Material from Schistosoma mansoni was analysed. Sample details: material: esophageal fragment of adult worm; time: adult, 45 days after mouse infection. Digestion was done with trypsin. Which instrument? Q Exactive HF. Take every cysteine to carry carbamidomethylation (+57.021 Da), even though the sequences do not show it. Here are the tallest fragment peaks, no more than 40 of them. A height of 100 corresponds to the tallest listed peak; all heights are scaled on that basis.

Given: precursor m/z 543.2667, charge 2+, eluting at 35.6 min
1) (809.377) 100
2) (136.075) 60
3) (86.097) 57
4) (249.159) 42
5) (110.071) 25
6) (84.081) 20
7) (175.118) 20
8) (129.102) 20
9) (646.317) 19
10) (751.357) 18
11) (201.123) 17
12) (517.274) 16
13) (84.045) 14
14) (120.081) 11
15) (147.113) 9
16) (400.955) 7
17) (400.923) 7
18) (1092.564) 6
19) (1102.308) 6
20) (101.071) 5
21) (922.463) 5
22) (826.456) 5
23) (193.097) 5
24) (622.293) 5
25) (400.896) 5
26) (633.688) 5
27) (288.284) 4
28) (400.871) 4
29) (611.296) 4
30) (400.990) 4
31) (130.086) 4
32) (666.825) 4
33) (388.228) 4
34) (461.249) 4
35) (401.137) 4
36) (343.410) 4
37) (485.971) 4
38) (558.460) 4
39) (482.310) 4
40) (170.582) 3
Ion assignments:
* 175.118 = y1
* 388.228 = y3
* 517.274 = y4
* 646.317 = y5
* 809.377 = y6
* 922.463 = y7
* 249.159 = a2
* 84.045 = immonium E-H2O
* 86.097 = immonium L/I
* 136.075 = immonium Y
Best candidate: YLYEENVR (99%)
Modifications: none
Molecular formula: C49H72N12O16
Mass error: -0.1 ppm
Intensity explained: 60%
Observed mass: 1084.519 Da
Residues whose order the peaks leave open: N6-V7